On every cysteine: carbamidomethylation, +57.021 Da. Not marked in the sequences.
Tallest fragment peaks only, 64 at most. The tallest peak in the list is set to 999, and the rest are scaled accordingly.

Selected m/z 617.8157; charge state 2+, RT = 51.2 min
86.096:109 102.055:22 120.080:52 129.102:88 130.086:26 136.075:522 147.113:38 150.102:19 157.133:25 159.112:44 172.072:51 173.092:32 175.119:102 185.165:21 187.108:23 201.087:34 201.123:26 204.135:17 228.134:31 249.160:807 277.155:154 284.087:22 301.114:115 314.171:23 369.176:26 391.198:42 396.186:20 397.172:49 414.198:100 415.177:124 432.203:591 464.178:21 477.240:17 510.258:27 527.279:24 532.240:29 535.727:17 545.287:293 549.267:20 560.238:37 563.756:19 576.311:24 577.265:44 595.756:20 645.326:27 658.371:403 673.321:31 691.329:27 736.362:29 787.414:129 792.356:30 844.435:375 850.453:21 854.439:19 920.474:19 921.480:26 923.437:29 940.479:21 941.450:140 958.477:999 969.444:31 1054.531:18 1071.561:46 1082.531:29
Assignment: YINGEIIPCR
How sure: 99%
Modifications: only the fixed ones
Formula: C54H87N15O16S
Explained intensity: 83%
Cleavages seen: 8 of 9
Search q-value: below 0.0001
Measured neutral mass: 1233.617 Da
Order not fixed by the main ion series: P8-C9
Matched peaks: y1+ at 175.119, y3+ at 432.203, y4+ at 545.287, y5+ at 658.371, y6+ at 787.414, y7+ at 844.435, y8+ at 958.477, y9+ at 1071.561, b2+ at 277.155, b3+ at 391.198, b5+ at 577.265, y3-NH3+ at 415.177, y8-NH3+ at 941.450, y9-NH3+ at 1054.531, y9-H2O++ at 527.279, b5-NH3+ at 560.238, b6-NH3+ at 673.321, a2+ at 249.160, a5+ at 549.267, NG internal at 172.072, IN internal at 228.134, NGE internal at 301.114, INGE internal at 414.198, imm(L/I) at 86.096, imm(E) at 102.055, imm(Y) at 136.075

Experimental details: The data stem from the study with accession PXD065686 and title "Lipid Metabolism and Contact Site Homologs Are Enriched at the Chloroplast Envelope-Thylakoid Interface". Organism of origin: Lathyrus oleraceus. Peptides were generated by digestion with trypsin. Mass spectrometer used: Orbitrap Eclipse.